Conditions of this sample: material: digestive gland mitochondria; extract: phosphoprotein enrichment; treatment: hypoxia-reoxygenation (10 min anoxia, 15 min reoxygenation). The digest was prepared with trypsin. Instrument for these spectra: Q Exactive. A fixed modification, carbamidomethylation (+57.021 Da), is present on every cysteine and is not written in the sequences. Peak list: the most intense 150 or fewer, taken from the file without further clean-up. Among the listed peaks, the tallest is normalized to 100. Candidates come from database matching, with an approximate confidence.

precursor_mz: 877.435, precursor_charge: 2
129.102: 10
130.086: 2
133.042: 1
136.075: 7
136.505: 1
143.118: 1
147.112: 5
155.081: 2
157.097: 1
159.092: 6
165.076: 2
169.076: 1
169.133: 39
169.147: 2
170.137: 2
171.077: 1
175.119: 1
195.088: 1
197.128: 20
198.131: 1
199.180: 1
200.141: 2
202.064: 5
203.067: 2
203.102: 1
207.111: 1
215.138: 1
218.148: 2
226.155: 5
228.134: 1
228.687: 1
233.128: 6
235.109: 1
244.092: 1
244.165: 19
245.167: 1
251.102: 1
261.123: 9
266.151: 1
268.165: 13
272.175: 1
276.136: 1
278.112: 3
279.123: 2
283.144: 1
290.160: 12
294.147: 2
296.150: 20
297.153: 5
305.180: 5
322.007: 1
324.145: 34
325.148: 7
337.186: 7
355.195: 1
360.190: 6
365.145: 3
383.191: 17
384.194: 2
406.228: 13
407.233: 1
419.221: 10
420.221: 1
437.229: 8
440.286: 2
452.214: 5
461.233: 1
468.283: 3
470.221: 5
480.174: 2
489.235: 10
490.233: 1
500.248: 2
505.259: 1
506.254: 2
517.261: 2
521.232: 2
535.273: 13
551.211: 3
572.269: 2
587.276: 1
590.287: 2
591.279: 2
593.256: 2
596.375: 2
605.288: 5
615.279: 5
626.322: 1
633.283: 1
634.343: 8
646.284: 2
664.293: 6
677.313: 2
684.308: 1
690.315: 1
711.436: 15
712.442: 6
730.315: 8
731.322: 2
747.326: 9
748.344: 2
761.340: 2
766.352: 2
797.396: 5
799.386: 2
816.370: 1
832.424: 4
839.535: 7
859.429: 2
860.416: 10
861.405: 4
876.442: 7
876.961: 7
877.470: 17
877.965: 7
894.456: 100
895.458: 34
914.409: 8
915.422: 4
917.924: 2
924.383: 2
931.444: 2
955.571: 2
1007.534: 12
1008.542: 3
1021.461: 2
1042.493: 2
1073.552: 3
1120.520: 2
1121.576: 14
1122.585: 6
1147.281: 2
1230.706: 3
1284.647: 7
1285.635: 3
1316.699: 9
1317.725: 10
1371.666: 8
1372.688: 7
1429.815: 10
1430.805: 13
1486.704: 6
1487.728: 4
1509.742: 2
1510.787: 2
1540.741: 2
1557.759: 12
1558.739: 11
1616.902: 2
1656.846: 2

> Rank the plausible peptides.
PVADSYNIPYVETSAK
Est. probability: 99%

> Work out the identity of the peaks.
[(147.11, "y1 +K"), (218.15, "y2 +A"), (305.18, "y3 +S"), (406.23, "y4 +T"), (535.27, "y5 +E"), (634.34, "y6 +V"), (797.40, "y7 +Y"), (894.46, "y8 +P"), (1007.53, "y9 +I"), (1121.58, "y10 +N"), (1284.65, "y11 +Y"), (1371.67, "y12 +S"), (1486.70, "y13 +D"), (1557.76, "y14 +A"), (197.13, "b2 +PV"), (268.17, "b3 +A"), (383.19, "b4 +D"), (470.22, "b5 +S"), (633.28, "b6 +Y"), (747.33, "b7 +N"), (860.42, "b8 +I"), (1120.52, "b10 +PY"), (129.10, "y1-H2O"), (130.09, "y1-NH3"), (200.14, "y2-H2O"), (517.26, "y5-H2O"), (1540.74, "y14-NH3"), (452.21, "b5-H2O"), (615.28, "b6-H2O"), (730.32, "b7-NH3"), (169.13, "a2"), (355.20, "a4"), (605.29, "a6"), (203.07, "internal DS"), (228.13, "internal NI"), (233.13, "internal PY-CO"), (251.10, "internal SY"), (261.12, "internal PY"), (278.11, "internal YN"), (360.19, "internal PYV"), (365.15, "internal SYN"), (480.17, "internal DSYN"), (489.24, "internal PYVE"), (677.31, "internal PYVETS"), (136.08, "imm. Y"), (170.14, "a2 M+1"), (198.13, "b2 M+1"), (384.19, "b4 M+1"), (407.23, "y4 M+1"), (731.32, "b7-NH3 M+1"), (895.46, "y8 M+1"), (1008.54, "y9 M+1"), (1122.59, "y10 M+1")]

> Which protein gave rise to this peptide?
small monomeric GTPase (MEDL_38439, A0A8S3T476), residues 136 to 151; number of other genes with the same peptide: 1.

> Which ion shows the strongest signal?
Assignment for m/z 894.456: y8, i.e. the last 8 residues (PYVETSAK), charge 1+.